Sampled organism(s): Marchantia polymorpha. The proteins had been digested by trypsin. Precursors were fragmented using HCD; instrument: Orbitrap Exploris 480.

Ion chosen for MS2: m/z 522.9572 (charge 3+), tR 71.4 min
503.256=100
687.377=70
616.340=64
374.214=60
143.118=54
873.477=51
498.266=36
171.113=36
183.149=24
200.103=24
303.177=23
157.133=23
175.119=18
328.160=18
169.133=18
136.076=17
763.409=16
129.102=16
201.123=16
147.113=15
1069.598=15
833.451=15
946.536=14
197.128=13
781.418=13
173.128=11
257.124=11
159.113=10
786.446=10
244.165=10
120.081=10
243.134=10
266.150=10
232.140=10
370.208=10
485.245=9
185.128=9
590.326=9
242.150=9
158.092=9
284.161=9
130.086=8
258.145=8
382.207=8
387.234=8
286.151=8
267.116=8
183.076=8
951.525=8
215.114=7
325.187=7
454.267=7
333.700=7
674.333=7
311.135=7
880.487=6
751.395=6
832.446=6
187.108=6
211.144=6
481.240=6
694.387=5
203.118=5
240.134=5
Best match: AVAQQPVSVAIEAAGR
Probability: 0.99
Formula: C67H115N21O22; Theoretical neutral mass: 1565.8526 Da; Mass error: -1.8 ppm; Cleavages seen: 13 of 15; Species: Marchantia polymorpha; Measured neutral mass: 1565.850 Da; Residues the ladder does not order: A1-V2, P6-V7
Peak identities: y5 503.256, y7 687.377, y6 616.340, y4 374.214, a2 143.118, y9 873.477, b5 498.266, b2 171.113, internal-AQ 200.103, y3 303.177, internal-AI-CO 157.133, y1 175.119, internal-AQQ 328.160, internal-PV-CO 169.133, b8-H2O 763.409, y11 1069.598, internal-PV 197.128, b8 781.418, internal-QQ 257.124, internal-VS-CO 159.113, y8 786.446, internal-IE 243.134, internal-PVS-H2O 266.150, y2 232.140, b4 370.208, y5-H2O 485.245, internal-AI 185.128, y12-H2O 2+ 590.326, b3 242.150, y1-NH3 158.092, internal-PVS 284.161, internal-SVA 258.145, y3-NH3 286.151, b10 951.525, y2-NH3 215.114, internal-QPV 325.187, internal-PVSVA 454.267, b9 880.487, internal-VS 187.108, b5-NH3 481.240, b7 694.387, internal-SVA-H2O 240.134